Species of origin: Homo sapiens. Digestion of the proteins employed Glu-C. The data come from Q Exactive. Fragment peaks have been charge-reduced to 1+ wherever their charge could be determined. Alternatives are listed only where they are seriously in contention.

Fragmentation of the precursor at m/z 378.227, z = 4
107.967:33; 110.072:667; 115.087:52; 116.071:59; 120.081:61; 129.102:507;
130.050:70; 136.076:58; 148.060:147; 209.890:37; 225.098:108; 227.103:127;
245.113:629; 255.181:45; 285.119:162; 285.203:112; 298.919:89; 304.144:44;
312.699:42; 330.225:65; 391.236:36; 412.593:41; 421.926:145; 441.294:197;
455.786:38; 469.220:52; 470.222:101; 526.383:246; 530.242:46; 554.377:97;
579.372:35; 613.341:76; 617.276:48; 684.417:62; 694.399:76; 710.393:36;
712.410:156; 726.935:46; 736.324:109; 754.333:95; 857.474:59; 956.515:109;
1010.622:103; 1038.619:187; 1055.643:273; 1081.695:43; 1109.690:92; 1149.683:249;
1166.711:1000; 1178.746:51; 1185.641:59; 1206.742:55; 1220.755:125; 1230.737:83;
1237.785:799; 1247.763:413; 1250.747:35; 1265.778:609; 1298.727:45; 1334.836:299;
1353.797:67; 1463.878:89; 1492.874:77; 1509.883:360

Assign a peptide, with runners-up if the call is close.
GVRKIAREQKVPE - firm

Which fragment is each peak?
129.102 = a2+ | 130.050 = y1-H2O+ | 148.060 = y1+ | 227.103 = y2-H2O+ | 245.113 = y2+ | 285.203 = a3+ | 441.294 = b4+ | 455.786 = b8++ | 526.383 = a5+ | 554.377 = b5+ | 726.935 = y12++ | 956.515 = y8+ | 1010.622 = a9+ | 1038.619 = b9+ | 1149.683 = b10-NH3+ | 1166.711 = b10+ | 1237.785 = a11+ | 1247.763 = b11-H2O+ | 1265.778 = b11+ | 1353.797 = y11+ | 1509.883 = p+

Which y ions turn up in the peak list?
y1, y2, y8, y11 and y12.

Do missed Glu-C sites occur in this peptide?
The peptide has 1, after E8.

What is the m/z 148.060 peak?
m/z 148.060, ion y1+, the last residue (E), charge 1+.